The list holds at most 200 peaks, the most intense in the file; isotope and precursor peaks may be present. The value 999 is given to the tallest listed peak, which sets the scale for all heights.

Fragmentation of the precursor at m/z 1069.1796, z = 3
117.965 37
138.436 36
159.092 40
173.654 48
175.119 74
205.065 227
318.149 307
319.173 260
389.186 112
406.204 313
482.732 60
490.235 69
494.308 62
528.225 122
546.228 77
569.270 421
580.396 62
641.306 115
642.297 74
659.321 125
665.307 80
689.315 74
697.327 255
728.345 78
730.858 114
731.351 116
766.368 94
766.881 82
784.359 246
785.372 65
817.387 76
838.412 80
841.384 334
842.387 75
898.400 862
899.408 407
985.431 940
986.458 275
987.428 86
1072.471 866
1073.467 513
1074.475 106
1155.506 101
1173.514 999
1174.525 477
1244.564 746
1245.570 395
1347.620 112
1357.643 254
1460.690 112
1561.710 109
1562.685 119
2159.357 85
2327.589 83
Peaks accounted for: 175.119 is y1 +R | 319.173 is y3 +GS | 406.204 is y4 +S | 569.270 is y5 +Y | 697.327 is y6 +Q | 784.359 is y7 +S | 841.384 is y8 +G | 898.400 is y9 +G | 985.431 is y10 +S | 1072.471 is y11 +S | 1173.514 is y12 +T | 1244.564 is y13 +A | 1357.643 is y14 +L | 1561.710 is y16 +GM[+15.9949] | 546.228 is b5 | 659.321 is b6 +L | 817.387 is b8 +SA | 1347.620 is b13 | 1460.690 is b14 +I | 389.186 is y4-NH3 | 1155.506 is y12-H2O | 528.225 is b5-H2O | 641.306 is b6-H2O | 642.297 is b6-NH3 | 728.345 is b7-H2O | 205.065 is internal GM[+15.9949] | 318.149 is internal IGM[+15.9949] | 159.092 is Imm-W | 842.387 is y8 13C | 899.408 is y9 13C | 1073.467 is y11 13C | 1074.475 is y11 13C2 | 1174.525 is y12 13C | 1245.570 is y13 13C
Call: SNGTWLSASDLTNIAIGM[+15.9949]LATSSGGSQYSGSR
Assignment confidence: 99%
Mods: oxidation on M18
Molecular formula: C133H213N39O51S
Calculated mass: 3204.4993 Da
Mass error: +5.5 ppm
Share of listed intensity explained: 86%
Backbone bonds with an ion: 19 of 31
Residues whose order the peaks leave open: S1-W5, S7-A8, S9-N13, A15-I16, G17-M18, G30-S31

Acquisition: Material from Homo sapiens was analysed. The protein sample was treated with trypsin for digestion. Ion dissociation was performed by HCD.